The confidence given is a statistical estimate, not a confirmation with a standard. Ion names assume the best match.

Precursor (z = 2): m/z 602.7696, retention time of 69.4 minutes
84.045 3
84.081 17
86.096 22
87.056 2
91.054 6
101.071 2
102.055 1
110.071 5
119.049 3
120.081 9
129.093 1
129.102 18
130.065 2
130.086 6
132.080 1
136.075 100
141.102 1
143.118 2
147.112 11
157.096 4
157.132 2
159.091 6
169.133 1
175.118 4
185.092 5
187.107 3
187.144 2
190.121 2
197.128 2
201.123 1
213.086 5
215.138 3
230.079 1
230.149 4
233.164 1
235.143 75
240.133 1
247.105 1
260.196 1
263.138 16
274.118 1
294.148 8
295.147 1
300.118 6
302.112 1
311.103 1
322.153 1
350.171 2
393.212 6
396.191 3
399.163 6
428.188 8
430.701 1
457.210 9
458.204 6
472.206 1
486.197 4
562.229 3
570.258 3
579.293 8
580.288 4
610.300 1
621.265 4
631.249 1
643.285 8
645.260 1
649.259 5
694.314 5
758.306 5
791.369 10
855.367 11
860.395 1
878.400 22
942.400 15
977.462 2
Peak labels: 147.112 y1 +K, 294.148 y2 +M[+15.9949], 457.210 y3 +Y, 643.285 y4 +W, 855.367 y6 +PD, 428.188 y6^2, 942.400 y7 +S, 263.138 b2 +YV, 350.171 b3 +S, 129.102 y1-H2O, 130.086 y1-NH3, 230.149 y2-CH4SO, 393.212 y3-CH4SO, 579.293 y4-CH4SO, 694.314 y5-CH4SO, 791.369 y6-CH4SO, 396.191 y6-CH4SO^2, 878.400 y7-CH4SO, 235.143 a2, 157.096 int. SP-CO, 185.092 int. SP, 187.107 int. VS, 213.086 int. PD, 274.118 int. DW-CO, 300.118 int. SPD, 302.112 int. DW, 311.103 int. YM[+15.9949], 399.163 int. PDW, 486.197 int. SPDW, 562.229 int. PDWY, 84.081 imm K-NH3, 136.075 imm Y, 159.091 imm W
Possible identities:
  YVSPDWYM[+15.9949]K (prob. 0.99)
Mods: oxidation on M8; Molecular formula: C57H77N11O16S; Precursor mass error: -2.0 ppm; Backbone bonds with an ion: 6 of 8; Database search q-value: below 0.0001; From protein: Alpha/beta hydrolase fold-3 domain-containing protein (MEDL_12315, A0A8S3QRD0); Residues the ladder does not order: Y1-V2, P4-D5

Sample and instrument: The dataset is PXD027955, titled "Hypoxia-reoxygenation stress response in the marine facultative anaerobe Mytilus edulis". Organism of origin: Mytilus edulis. Sample details: material: digestive gland mitochondria; extract: phosphoprotein enrichment; treatment: normoxic control. Cleavage enzyme: trypsin. Acquired on Q Exactive.